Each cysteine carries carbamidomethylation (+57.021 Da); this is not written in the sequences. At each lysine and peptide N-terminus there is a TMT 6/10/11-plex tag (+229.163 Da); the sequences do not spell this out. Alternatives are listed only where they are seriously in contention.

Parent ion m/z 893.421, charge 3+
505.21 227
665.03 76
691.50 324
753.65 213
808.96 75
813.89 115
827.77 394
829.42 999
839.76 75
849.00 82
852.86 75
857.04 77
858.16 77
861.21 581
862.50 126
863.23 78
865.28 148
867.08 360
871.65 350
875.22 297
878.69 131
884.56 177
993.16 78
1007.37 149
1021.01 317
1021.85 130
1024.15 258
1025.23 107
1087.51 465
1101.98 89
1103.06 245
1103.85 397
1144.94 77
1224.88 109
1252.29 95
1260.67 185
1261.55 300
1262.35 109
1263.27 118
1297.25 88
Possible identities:
1. CDCPSGDFEKPYCQVTTR (99%)
PTMs: only the fixed ones
Chemical formula: C107[13C]8H178N28[15N]2O37S3
Monoisotopic mass: 2677.2340 Da
Share of listed intensity explained: 47%
Cleavages seen: 9 of 17
Protein's organism: Homo sapiens
Residues whose order the peaks leave open: P4-S5, G6-D7, F8-E9, P11-Q14, V15-T17
Identified fragments:
m/z 1024.15: y8
m/z 691.50: y9^2
m/z 829.42: y11^2
m/z 1087.51: y16^2
m/z 1144.94: y17^2
m/z 505.21: b2
m/z 665.03: b3
m/z 849.00: b5
m/z 1021.01: b7
m/z 1297.25: b9
m/z 827.77: b10^2
m/z 1101.98: b14^2
m/z 1252.29: b17^2
m/z 993.16: a7
m/z 1007.37: y15^2 or y8-NH3
m/z 1021.85: b7 iso1
m/z 1025.23: y8 iso1

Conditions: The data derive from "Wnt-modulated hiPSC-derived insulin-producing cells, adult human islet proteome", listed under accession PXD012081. Species sampled: Homo sapiens. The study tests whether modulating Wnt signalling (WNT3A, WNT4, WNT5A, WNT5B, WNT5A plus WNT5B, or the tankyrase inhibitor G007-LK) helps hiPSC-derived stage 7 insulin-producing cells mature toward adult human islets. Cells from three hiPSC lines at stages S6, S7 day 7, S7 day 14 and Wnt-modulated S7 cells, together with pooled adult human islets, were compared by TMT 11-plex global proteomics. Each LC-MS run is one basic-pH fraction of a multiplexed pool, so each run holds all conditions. Sample details: run type: fraction series; material: hiPSC-derived pancreatic endocrine cells and adult pancreatic islets (mixed in TMT pool); extract: basic pH reversed-phase peptide fraction. Cleaved with trypsin. Acquisition: CID on Orbitrap Fusion. Fragments were measured at unit resolution, so match them within 0.5 m/z.